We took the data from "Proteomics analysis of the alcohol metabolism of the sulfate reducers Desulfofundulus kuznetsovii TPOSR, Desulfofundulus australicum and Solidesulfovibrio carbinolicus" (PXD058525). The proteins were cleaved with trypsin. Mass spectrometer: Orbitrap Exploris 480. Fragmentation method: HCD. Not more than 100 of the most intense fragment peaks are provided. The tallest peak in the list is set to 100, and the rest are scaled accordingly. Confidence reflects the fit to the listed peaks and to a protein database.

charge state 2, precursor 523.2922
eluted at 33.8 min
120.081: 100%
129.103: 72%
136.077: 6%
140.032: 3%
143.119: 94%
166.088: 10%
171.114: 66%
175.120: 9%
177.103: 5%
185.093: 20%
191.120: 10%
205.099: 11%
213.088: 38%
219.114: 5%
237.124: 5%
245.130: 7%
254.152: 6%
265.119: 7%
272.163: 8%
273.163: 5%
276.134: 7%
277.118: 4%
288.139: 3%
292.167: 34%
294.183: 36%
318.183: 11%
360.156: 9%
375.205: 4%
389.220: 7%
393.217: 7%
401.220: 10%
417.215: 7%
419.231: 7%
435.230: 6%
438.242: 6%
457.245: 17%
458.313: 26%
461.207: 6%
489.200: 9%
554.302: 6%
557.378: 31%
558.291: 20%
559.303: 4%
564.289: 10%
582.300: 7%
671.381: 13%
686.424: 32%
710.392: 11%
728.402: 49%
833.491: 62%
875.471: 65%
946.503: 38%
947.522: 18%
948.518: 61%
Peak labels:
166.088	y1+
294.183	y2+
457.245	y3+
558.291	y4+
671.381	y5+
728.402	y6+
875.471	y7+
438.242	y7++
946.503	y8+
171.114	b2+
318.183	b3+
375.205	b4+
710.392	y6-H2O+
143.119	a2+
177.103	internal-FG-CO
191.120	internal-AF-CO
205.099	internal-FG
219.114	internal-AF
237.124	internal-TY-CO
254.152	internal-GLT-H2O
265.119	internal-TY
272.163	internal-GLT
276.134	internal-AFG
292.167	internal-YK
389.220	internal-AFGL
393.217	internal-TYK
419.231	internal-FGLT
120.081	Imm-F
136.077	Imm-Y
Best hit: VAFGLTYKF
Match probability: 0.99
Runners-up: none close
Chemical formula: C53H76N10O12; Precursor error: +5.2 ppm; Explained intensity: 59%; Residues whose order the peaks leave open: none